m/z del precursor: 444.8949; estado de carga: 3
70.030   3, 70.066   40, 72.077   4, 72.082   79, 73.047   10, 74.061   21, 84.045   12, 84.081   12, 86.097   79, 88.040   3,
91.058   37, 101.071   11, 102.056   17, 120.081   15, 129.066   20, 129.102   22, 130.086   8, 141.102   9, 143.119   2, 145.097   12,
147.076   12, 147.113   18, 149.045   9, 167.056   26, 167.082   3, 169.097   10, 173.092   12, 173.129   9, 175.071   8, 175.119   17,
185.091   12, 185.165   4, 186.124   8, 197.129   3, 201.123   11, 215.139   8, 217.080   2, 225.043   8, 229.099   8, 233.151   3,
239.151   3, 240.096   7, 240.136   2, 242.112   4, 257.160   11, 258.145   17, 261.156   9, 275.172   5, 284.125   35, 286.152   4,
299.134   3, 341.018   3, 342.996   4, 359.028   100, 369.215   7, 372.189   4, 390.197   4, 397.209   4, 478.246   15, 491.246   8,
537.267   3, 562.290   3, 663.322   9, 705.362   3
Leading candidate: SSPADLVTATDQK, 0.99
Explained intensity: 49%
Protein's organism: Felis catus
Precursor neutral mass: 1331.663 Da
Residues whose order the peaks leave open: P3-V7
Peak assignments: y1 +K at 147.113, y1^2+ at 74.061, y2 +Q at 275.172, y3 +D at 390.197, y4 +T at 491.246, y5 +A at 562.290, y6 +T at 663.322, b2 +SS at 175.071, y1-H2O at 129.102, y1-NH3 at 130.086, y2-H2O at 257.160, y2-NH3 at 258.145, y3-H2O at 372.189, a2 at 147.076, internal PAD at 284.125, internal PADL at 397.209, immonium P at 70.066, immonium V at 72.082, immonium Q-NH3 at 84.045, immonium K-NH3 at 84.081, immonium L/I at 86.097, immonium D at 88.040, immonium Q at 101.071

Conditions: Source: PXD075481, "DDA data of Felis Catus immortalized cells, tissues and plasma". The sample comes from Felis catus. Protease for the digest: trypsin. Instrument and fragmentation method: Q Exactive HF, HCD.